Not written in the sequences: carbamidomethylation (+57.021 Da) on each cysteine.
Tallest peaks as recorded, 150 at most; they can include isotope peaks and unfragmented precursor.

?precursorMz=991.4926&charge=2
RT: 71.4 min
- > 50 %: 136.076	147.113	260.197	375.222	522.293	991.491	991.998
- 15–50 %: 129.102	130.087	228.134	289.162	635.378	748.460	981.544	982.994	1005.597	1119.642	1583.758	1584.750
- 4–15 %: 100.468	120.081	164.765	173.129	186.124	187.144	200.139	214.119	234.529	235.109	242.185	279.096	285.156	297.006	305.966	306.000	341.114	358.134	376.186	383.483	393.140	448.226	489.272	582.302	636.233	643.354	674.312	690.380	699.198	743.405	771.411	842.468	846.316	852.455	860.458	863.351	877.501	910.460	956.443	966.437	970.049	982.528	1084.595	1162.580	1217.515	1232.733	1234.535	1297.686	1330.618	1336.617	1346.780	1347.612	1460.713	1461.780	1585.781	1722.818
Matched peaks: 147.113: y1 +K; 260.197: y2 +I; 375.222: y3 +D; 522.293: y4 +F; 635.378: y5 +L; 748.460: y6 +I; 877.501: y7 +E; 1005.597: y8 +K; 1119.642: y9 +N; 1232.733: y10 +I; 1346.780: y11 +N; 1461.780: y12 +D; 852.455: y14²⁺ +NQ; 279.096: b2 +YD; 393.140: b3 +N; 636.233: b5 +QD; 863.351: b7 +NI; 1234.535: b10 +NKE; 1347.612: b11 +I; 674.312: b11²⁺; 1460.713: b12 +L; 1722.818: b14 +FD; 129.102: y1-H2O; 130.087: y1-NH3; 242.185: y2-H2O; 846.316: b7-NH3; 1217.515: b10-NH3; 982.994: prec-NH3²⁺; 200.139: int. NI-CO; 228.134: int. NI; 358.134: int. DNQ; 376.186: int. LFD; 489.272: int. ILFD; 120.081: F immonium; 136.076: Y immonium
Interpretation: YDNQDNINKEILFDIK (confidence 0.99)
Elemental formula: C88H136N22O30
Theoretical neutral mass: 1980.9793 Da
Cleavages seen: 14 of 15
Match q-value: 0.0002
Protein: Membrane protein (CD630_19280, Q187N9)
Neutral mass: 1980.971 Da
Order taken from the database: Y1-D2

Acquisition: Source organism: Clostridioides difficile 630. Sample conditions: strain: 630; material: spores; extract: total spore proteins, urea 8 M. Proteolysis: trypsin. How were the spectra acquired? On Q Exactive HF, using HCD.